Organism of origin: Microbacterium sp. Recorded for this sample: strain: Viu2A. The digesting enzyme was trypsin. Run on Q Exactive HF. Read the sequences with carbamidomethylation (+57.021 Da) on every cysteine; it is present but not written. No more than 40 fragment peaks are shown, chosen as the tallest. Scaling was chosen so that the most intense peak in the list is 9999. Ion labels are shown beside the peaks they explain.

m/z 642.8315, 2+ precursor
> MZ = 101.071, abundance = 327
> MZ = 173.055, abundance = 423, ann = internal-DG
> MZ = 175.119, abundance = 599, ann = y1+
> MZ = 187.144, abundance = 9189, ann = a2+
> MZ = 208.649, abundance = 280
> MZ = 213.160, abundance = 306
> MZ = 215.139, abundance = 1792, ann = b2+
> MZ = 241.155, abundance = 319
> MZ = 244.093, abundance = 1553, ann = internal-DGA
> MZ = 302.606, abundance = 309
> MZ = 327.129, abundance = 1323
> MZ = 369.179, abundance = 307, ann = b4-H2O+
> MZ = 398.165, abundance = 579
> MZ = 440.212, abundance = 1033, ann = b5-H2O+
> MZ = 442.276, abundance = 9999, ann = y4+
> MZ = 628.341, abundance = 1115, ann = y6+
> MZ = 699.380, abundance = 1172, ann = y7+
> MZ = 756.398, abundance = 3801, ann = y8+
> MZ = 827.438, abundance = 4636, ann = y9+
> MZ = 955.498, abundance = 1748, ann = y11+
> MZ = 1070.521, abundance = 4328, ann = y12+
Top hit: TIDGAAGAADPAVR
Match confidence: firm, 99%
Mods: none
Source protein: Leucine--tRNA ligase (leuS, A0A4Y4B777)
Residues: 740-753